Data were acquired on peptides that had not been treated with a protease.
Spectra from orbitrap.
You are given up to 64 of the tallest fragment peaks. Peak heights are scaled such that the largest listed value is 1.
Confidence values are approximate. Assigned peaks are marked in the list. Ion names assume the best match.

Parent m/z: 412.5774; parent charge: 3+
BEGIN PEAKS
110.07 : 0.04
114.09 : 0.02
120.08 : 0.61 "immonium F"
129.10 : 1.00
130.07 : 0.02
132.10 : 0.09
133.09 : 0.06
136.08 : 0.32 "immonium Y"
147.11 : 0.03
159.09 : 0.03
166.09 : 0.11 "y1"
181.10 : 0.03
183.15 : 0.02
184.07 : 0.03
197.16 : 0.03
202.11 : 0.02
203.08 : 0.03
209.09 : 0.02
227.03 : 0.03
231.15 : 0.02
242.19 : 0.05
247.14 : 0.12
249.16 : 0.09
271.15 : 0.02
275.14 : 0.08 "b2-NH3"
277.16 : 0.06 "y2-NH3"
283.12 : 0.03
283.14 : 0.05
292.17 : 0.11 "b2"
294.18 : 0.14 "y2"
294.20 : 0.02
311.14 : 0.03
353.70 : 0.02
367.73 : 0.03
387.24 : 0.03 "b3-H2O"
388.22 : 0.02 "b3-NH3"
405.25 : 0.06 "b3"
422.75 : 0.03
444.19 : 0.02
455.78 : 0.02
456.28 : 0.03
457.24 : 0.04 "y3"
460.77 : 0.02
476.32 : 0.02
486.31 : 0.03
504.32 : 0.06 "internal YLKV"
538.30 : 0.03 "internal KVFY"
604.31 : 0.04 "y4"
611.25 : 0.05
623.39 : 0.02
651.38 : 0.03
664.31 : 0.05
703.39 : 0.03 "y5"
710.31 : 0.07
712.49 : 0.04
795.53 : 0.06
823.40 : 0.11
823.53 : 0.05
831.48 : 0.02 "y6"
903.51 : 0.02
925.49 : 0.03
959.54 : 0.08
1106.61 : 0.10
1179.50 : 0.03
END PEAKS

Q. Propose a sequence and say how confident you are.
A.
1) KYLKVFYKF, probability 0.99

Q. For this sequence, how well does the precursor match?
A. The theoretical m/z is 412.5777, which gives an error of -0.8 ppm.

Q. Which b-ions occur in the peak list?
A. b2 and b3.